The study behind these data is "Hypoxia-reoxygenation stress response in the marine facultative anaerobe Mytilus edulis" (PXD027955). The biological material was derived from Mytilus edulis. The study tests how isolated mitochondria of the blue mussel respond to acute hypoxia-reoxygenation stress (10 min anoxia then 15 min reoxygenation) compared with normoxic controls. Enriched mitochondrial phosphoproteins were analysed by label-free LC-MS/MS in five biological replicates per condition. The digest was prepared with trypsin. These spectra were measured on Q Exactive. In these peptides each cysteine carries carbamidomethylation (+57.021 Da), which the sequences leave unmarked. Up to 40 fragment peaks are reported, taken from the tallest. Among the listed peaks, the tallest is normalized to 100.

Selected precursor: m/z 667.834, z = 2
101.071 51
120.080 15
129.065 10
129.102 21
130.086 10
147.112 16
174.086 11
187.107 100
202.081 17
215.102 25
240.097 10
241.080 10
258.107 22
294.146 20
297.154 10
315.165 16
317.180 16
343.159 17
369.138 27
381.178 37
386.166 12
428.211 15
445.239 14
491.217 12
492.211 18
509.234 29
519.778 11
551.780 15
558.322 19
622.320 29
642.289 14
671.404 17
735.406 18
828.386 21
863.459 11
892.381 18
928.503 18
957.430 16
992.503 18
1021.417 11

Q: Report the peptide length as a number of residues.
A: Residue count: 11.

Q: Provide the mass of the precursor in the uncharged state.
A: Neutral mass = 2 × (m/z − 1.00728) = 1333.653 Da.

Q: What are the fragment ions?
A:
147.112  y1 +K
294.146  y2 +M[Oxidation]
381.178  y3 +S
509.234  y4 +Q
622.320  y5 +I
735.406  y6 +L
863.459  y7 +Q
992.503  y8 +E
215.102  b2 +DV
343.159  b3 +Q
129.102  y1-H2O
130.086  y1-NH3
317.180  y3-CH4SO
445.239  y4-CH4SO
492.211  y4-NH3
558.322  y5-CH4SO
671.404  y6-CH4SO
928.503  y8-CH4SO
551.780  y9-H2O++
187.107  a2
315.165  a3
240.097  internal QE-H2O
258.107  internal QE
386.166  internal QEQ
101.071  Q immonium

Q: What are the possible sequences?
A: DVQEQLIQSM[Oxidation]K
Chance of being right: 0.99